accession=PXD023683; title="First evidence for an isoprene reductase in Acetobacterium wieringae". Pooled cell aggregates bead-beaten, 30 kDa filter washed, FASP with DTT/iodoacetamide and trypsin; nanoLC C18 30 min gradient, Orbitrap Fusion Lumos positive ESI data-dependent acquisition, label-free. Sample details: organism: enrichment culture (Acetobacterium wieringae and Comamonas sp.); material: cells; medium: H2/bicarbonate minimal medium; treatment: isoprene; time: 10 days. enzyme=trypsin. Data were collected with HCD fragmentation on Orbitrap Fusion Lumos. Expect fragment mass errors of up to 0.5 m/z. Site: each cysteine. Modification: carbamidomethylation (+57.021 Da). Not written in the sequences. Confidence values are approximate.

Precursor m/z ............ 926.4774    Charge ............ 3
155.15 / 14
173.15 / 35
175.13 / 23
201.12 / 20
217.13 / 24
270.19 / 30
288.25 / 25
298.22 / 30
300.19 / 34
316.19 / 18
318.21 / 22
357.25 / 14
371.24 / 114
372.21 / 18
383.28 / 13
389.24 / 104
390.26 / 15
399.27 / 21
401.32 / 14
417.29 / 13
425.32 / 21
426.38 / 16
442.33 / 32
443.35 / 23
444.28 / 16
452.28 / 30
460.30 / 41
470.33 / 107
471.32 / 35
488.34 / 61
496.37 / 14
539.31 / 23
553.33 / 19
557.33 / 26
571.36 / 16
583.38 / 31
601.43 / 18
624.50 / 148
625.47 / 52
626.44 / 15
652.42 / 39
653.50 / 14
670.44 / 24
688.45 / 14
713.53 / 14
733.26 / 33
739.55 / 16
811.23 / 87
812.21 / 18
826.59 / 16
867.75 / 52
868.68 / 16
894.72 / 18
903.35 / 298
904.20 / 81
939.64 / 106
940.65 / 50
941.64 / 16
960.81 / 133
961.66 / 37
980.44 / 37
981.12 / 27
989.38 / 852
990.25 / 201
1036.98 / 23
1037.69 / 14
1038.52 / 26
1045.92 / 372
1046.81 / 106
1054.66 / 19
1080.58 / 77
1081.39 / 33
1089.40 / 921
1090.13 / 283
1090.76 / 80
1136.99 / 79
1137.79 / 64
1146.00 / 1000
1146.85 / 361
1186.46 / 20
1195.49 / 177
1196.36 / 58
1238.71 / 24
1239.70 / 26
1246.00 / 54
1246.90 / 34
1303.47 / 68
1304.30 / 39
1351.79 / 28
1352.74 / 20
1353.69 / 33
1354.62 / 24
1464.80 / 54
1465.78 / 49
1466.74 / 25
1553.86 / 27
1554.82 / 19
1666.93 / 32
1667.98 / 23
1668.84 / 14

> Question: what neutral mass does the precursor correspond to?
The calculation (m/z − 1.00728) × 3 returns 2776.410 Da.

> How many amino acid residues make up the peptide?
Its length is 27 residues.

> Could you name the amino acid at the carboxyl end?
R (arginine).

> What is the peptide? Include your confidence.
ATDTVLSIGDAIRPGANADSLDQAHLR (confidence 99%)

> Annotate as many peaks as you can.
{"173.15": "b2", "175.13": "y1", "371.24": "b4-18", "372.21": "b4-18 iso1", "389.24": "b4", "390.26": "b4 iso1", "425.32": "y3", "470.33": "b5-18 or y8(2+)", "488.34": "b5", "583.38": "b6-18", "624.50": "y5", "625.47": "y5 iso1", "670.44": "b7-18", "733.26": "y14(2+)", "811.23": "y15(2+)", "867.75": "y16(2+)", "903.35": "y17(2+)", "939.64": "y8", "940.65": "y8 iso1", "960.81": "y18(2+)", "989.38": "y19(2+)", "1045.92": "y20(2+)", "1089.40": "y21(2+)", "1146.00": "y22(2+)", "1195.49": "y23(2+)", "1239.70": "y11", "1303.47": "y25(2+)", "1353.69": "y26(2+)", "1464.80": "y14", "1465.78": "y14 iso1"}

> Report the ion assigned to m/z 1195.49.
Assignment for m/z 1195.49: y23(2+), i.e. the last 23 residues (VLSIGDAIRPGANADSLDQAHLR), charge 2+.

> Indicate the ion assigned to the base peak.
m/z 1146.00 is labelled y22(2+), which refers to the last 22 residues (LSIGDAIRPGANADSLDQAHLR), charge 2+.

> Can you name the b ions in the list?
b2, b4 and b5.